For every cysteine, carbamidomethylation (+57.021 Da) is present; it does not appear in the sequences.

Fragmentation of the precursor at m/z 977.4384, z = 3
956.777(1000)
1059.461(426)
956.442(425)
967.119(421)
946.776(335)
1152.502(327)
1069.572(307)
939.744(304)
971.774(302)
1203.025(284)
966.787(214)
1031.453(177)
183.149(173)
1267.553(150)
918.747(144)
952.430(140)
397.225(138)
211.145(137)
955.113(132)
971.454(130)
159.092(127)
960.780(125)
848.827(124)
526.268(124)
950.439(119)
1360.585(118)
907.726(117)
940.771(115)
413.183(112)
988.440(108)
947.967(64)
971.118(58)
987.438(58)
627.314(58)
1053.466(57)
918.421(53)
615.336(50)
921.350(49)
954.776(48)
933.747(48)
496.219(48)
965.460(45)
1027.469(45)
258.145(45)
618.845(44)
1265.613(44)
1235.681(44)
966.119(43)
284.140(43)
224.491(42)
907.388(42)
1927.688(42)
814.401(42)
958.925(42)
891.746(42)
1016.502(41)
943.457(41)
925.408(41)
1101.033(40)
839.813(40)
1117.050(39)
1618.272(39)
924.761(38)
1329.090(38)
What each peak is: y(20)^2 958.925, y(21)^2 987.438, y(23)^2 1059.461, y(24)^2 1152.502, y(25)^2 1203.025, y(26)^2 1267.553, y(27)^2 1360.585, y(27)^3 907.388, y(28)^3 939.744, b(2) 211.145, b(3) 397.225, b(4) 526.268, b(5) 627.314, y(2)-H2O 258.145, y(23)-CH4SO^2 1027.469, a(2) 183.149, internal-PWE 413.183, W immonium 159.092, y(27)^3+i 907.726
Likeliest peptide: LPWETWGSGGEGNSAGGAERPGPM(ox)GEAEK
Probability correct: 0.90
Modified residues: oxidation on M24 | Intensity explained: 34% | Backbone bonds with an ion: 8 of 28 | Source protein: DNA-binding protein RFX5 (RFX5, P48382) | Protein positions: 498-526 | Taxon: Homo sapiens | Precursor neutral mass: 2929.293 Da | Residues the ladder does not order: G7-S8, G10-K29

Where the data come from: Biological source: Homo sapiens. Sample conditions: material: cells; strain: 143B.TK- and its rho0 derivative (mixed); method: SILAC labelling, Q Exactive; silac mix: rho0 cells versus parental 143B.TK- cells. The digestion used trypsin. Tandem mass spectra were obtained by HCD.